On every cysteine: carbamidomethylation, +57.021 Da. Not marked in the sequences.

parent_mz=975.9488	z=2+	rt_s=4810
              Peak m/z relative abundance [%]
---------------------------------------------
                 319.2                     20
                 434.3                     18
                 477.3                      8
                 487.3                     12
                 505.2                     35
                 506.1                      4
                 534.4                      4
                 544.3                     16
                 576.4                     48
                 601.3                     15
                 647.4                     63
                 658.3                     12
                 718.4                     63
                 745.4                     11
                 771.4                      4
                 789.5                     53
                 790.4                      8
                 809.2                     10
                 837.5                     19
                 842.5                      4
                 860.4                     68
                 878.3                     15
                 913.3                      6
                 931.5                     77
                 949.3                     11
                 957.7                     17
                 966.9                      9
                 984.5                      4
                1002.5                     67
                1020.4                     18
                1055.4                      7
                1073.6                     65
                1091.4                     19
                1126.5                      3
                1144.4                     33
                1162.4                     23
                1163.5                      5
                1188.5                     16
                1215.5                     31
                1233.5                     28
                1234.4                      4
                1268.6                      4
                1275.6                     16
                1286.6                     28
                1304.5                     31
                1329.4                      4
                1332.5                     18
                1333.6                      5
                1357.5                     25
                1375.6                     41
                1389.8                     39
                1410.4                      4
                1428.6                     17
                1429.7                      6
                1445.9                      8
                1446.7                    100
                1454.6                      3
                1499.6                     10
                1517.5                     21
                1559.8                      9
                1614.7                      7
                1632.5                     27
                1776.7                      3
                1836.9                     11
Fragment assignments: y3 319.2, y4 434.3, y6 576.4, y7 647.4, y8 718.4, y9 789.5, y10 860.4, y11 931.5, y12 1002.5, y13 1073.6, y14 1188.5, y15 1275.6, y16 1332.5, y17 1389.8, y18 1446.7, y19 1559.8, y20++ 809.2, y21++ 837.5, y22 1836.9, b11 878.3, b12 949.3, b13 1020.4, b14 1091.4, b15 1162.4, b16 1233.5, b17 1304.5, b18 1375.6, b20 1517.5, b21 1632.5, b23 1776.7, y10-H2O 842.5, y11-H2O 913.3, y12-H2O 984.5, y13-H2O 1055.4, b7-H2O 544.3, b8-H2O 601.3, b9-H2O 658.3, b10-H2O 745.4, b15-H2O 1144.4, b16-H2O 1215.5, b17-H2O 1286.6, b18-H2O 1357.5, b20-H2O 1499.6, b21-H2O 1614.7, a6 477.3, a7 534.4, b6-H2O or y5-H2O 487.3, y5 or b6 505.2, b19-H2O or y18-H2O 1428.6, parent-H2O++ 966.9, y9 13C 790.4, b15 13C 1163.5, b16 13C 1234.4, y16 13C 1333.6
Peptide call: GGYGGLGGGSDAAAAAAAAADSGR, 99%

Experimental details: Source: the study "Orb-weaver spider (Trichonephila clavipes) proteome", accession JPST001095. Origin (species): Trichonephila clavipes. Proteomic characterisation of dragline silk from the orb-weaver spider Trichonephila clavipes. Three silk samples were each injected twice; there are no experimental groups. Sample conditions: material: dragline silk. Protease: trypsin. Acquisition was done on LTQ Orbitrap. Low-resolution MS/MS; allow 0.5 m/z on fragment masses.